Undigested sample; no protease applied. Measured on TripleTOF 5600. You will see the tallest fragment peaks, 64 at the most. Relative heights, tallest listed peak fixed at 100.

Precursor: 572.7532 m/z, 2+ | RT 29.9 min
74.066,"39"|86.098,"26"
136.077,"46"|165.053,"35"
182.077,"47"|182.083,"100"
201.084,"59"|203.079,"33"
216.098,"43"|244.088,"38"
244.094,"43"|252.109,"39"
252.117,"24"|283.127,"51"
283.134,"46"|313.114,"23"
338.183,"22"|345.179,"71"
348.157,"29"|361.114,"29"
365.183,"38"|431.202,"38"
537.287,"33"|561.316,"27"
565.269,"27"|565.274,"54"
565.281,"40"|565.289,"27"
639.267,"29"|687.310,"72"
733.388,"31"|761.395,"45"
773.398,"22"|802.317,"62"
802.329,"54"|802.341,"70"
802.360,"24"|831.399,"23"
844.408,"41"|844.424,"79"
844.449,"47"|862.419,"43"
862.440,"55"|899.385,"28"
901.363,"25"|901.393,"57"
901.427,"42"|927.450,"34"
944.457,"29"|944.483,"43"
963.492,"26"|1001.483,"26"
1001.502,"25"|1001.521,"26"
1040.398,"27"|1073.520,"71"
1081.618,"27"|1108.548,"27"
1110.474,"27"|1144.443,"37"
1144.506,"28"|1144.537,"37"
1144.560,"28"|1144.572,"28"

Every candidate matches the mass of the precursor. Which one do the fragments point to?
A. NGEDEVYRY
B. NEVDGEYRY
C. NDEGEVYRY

NEVDGEYRY, candidate B.

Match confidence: 0.99
Ions assigned: 136.077 -> Imm-Y, 182.083 -> y1, 216.098 -> a2, 244.094 -> b2, 338.183 -> y2, 687.310 -> y5, 802.341 -> y6
Apparently also in the isolation window: AEINHPVTTY (2+), giving 565.274 -> b5, 761.395 -> b7, 831.399 -> y7, 862.440 -> b8, 944.483 -> y8, 963.492 -> b9